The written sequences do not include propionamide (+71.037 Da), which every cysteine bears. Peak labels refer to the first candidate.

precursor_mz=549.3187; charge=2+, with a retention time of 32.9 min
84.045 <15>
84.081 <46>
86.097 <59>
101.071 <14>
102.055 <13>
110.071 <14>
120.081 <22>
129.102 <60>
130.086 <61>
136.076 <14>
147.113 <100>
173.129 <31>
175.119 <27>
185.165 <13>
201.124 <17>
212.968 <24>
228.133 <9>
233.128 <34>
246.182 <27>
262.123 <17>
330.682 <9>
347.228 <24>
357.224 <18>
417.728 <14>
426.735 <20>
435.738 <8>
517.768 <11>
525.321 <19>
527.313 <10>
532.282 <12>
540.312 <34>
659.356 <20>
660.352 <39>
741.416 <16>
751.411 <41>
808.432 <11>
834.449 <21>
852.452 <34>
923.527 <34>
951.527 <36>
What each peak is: 84.05 = Imm-E-H2O | 84.08 = Imm-K-NH3 | 86.10 = Imm-L/I | 102.06 = Imm-E | 129.10 = y1-H2O | 130.09 = y1-NH3 | 147.11 = y1 | 173.13 = a2 | 201.12 = b2 | 246.18 = y2 | 347.23 = y3 | 357.22 = b3 | 417.73 = b8-H2O²⁺ | 426.74 = b8²⁺ | 525.32 = b5 | 540.31 = prec-H2O²⁺ | 741.42 = y7 | 751.41 = b7 | 834.45 = b8-H2O | 852.45 = b8 | 923.53 = a9 | 951.53 = b9
Rank 1: SIRPAPETVK (almost certain, 99%)
Chemical formula: C48H84N14O15
Explained intensity: 71%
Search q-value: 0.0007
From protein: Complement C3 (C3, Q2UVX4)
Taxon: Bos taurus
Neutral mass: 1096.623 Da
Stretches of unproven order: S1-I2, P4-A5, P6-E7

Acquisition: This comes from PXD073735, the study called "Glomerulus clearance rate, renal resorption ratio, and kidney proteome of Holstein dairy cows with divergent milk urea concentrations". organism=Bos taurus. Experimental condition: strain: German Holstein; material: kidney cortex and medulla; medium: total mixed ration, 15% crude protein. The protease used was trypsin. Spectrometer: Q Exactive HF.